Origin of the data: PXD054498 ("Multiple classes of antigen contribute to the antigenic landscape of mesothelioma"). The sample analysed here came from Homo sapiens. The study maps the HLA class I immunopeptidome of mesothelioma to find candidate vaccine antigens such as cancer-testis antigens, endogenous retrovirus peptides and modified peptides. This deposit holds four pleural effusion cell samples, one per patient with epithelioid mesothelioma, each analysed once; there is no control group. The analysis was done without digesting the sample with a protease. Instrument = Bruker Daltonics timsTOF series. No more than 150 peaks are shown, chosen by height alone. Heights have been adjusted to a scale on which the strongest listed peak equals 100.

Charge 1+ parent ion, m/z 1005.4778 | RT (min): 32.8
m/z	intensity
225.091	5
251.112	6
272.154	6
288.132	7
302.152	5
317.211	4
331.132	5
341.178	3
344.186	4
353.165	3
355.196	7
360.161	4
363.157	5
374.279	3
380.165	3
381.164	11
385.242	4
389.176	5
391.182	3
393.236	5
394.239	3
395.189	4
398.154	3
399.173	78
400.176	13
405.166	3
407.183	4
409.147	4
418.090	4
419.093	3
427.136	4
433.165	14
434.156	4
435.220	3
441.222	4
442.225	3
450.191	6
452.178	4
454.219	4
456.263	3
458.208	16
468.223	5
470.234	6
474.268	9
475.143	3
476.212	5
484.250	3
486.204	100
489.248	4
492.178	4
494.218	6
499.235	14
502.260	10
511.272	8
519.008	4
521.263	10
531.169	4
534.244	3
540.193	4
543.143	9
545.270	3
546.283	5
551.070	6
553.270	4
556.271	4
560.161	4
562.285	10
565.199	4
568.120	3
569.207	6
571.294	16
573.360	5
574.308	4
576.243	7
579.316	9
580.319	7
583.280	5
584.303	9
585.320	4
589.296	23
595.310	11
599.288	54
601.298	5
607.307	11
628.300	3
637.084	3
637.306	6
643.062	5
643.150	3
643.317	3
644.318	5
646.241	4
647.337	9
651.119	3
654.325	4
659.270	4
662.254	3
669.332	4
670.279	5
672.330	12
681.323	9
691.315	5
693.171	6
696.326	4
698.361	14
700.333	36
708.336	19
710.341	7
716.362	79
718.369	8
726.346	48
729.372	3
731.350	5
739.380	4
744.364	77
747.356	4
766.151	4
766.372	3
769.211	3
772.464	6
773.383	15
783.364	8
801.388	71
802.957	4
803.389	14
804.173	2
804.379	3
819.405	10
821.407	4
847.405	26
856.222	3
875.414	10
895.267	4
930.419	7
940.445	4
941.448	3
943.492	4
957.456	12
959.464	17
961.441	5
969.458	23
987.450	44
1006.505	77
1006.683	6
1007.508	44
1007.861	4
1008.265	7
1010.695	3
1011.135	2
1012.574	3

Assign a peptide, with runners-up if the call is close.
GTFTLSHGW
Estimated confidence: 0.99
Next best: n/a

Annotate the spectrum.
y3 at 399.173, y4 at 486.204, y5 at 599.288, y6 at 700.333, y7 at 847.405, b4 at 407.183, b6 at 607.307, b7 at 744.364, b8 at 801.388, y3-H2O at 381.164, y8-H2O at 930.419, b4-H2O at 389.176, b5-H2O at 502.260, b6-H2O at 589.296, b7-H2O at 726.346, b8-H2O at 783.364, a6 at 579.316, a7 at 716.362, a8 at 773.383, p-H2O at 987.450, y3 iso1 at 400.176, a6 iso1 at 580.319

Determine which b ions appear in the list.
b4, b6, b7 and b8.

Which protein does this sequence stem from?
Complement C2 (C2, P06681), residues 33 to 41.

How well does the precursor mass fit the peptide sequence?
The computed m/z is 1005.4789; the error is therefore -1.1 ppm.